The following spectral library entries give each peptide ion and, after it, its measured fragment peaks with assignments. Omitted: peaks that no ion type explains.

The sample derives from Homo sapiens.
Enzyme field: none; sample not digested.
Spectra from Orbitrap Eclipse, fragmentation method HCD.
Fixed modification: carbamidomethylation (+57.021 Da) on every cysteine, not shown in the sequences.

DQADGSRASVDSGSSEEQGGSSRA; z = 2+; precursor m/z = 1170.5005
1678.676: 8.4 (b17)
1610.669: 10.9 (y17)
1549.637: 7.9 (b16)
1539.663: 12.6 (y16)
1521.655: 6.1 (y16-H2O)
1452.612: 7.0 (y15)
1353.548: 14.0 (y14)
1238.520: 84.3 (y13)
1220.521: 5.6 (y13-H2O)
1161.994: 38.9 (p-NH3++)
1161.483: 24.0 (p-H2O++)
1151.489: 9.9 (y12)
1112.979: 53.8 (y23++)
1102.473: 61.6 (b11)
1095.479: 5.6 (y11 13C)
1094.471: 4.7 (y11)
1085.449: 4.5 (b11-NH3)
1007.442: 6.1 (y10)
987.447: 19.4 (b10)
959.457: 5.3 (a10)
955.924: 100.0 (y20++)
946.911: 9.7 (y20-H2O++)
920.412: 17.4 (y9)
888.379: 4.6 (b9)
791.363: 14.0 (y8)
773.353: 5.1 (y8-H2O)
730.313: 8.7 (b7)
662.322: 19.2 (y7)
645.299: 5.4 (y7-NH3)
534.263: 8.3 (y6)
517.243: 4.9 (y6-NH3)
244.092: 15.7 (b2)
229.128: 6.0 (y2-NH3)
227.066: 4.7 (b2-NH3)
Confidence in the match: secure

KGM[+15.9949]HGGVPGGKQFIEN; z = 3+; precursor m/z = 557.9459
989.509: 45.7 (y9)
972.481: 12.3 (y9-NH3)
892.456: 19.3 (y8)
770.395: 9.9 (b15++)
683.330: 100.0 (b7)
665.328: 10.1 (b7-H2O)
655.332: 24.4 (a7)
619.333: 76.4 (b7-CH4SO)
615.323: 18.8 (PGGKQF internal)
584.269: 22.5 (b6)
575.795: 12.8 (b12++)
527.238: 12.4 (b5)
520.266: 17.9 (b6-CH4SO)
495.258: 71.7 (y9++)
486.749: 15.9 (y9-NH3++)
470.217: 9.1 (b4)
468.255: 12.3 (PGGKQ internal)
342.171: 26.0 (b7++)
292.633: 21.0 (b6++)
262.102: 14.6 (y2)
244.092: 42.6 (y2-H2O)
133.059: 59.5 (y1)
120.079: 17.1 (immonium F)
Confidence in the match: secure

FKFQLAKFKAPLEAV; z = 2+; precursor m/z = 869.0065
1209.706: 63.8 (b10)
1138.668: 19.9 (b9)
1073.638: 32.0 (y10)
1002.591: 33.6 (y9)
874.492: 28.1 (y8)
810.462: 65.4 (b14++)
774.956: 60.7 (b13++)
735.427: 38.3 (b6)
731.413: 34.3 (y13++)
727.431: 30.3 (y7)
599.343: 19.8 (y6)
534.275: 16.8 (b4-NH3)
528.306: 85.3 (y5)
423.243: 43.0 (b3)
411.222: 44.2 (APLE internal)
405.224: 21.5 (b3-H2O)
340.185: 48.2 (PLE internal)
276.175: 44.8 (b2)
120.079: 100.0 (immonium F)
Confidence in the match: secure

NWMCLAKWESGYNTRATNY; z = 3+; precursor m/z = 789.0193
1589.763: 20.0 (y13)
1461.621: 55.2 (y12)
1275.574: 39.2 (y11)
1146.514: 59.2 (y10)
1059.491: 27.4 (y9)
1032.964: 55.4 (y17++)
1024.465: 17.4 (y17-NH3++)
1002.480: 20.2 (y8)
967.444: 41.0 (y16++)
839.407: 41.5 (y7)
830.897: 16.9 (y14++)
795.376: 17.8 (y13++)
725.364: 15.2 (y6)
624.311: 22.3 (y5)
476.203: 19.2 (MCLA internal)
432.171: 25.5 (b3)
405.165: 13.8 (MCL internal)
301.127: 56.5 (b2)
273.133: 100.0 (a2)
159.090: 62.4 (immonium W)
136.074: 52.3 (immonium Y)
Confidence in the match: secure